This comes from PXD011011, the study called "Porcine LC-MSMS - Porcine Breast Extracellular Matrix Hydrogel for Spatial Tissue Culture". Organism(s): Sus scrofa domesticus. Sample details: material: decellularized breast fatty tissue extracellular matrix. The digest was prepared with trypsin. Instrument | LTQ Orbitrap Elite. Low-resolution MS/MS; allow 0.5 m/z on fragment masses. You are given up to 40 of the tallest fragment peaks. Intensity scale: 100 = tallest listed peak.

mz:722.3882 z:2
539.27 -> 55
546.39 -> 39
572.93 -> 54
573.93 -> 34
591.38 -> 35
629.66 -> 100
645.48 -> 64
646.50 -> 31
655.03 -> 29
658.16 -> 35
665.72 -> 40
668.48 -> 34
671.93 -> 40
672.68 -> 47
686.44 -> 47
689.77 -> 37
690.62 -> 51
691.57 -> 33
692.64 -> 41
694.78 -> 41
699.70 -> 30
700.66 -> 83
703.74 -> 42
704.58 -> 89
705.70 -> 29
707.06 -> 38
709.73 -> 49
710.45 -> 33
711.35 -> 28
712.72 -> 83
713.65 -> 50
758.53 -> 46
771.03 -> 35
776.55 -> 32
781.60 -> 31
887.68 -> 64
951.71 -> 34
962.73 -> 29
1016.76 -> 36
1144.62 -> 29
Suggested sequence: VSIGAEEIVDGNLK
Assignment confidence: very strong, 99%
PTMs: none; Chemical formula: C62H106N16O23; Monoisotopic mass: 1442.7617 Da; Mass error: +0.1 ppm; Intensity explained: 29%; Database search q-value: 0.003; Specificity: one end was not made by the enzyme
Peak identities:
629.66: y(12)++
645.48: y(6)
887.68: y(8)
572.93: y(11)++
686.44: b(7)
758.53: y(7)
546.39: y(5)
1016.76: y(9)
646.50: y(6) M+1
1144.62: y(11)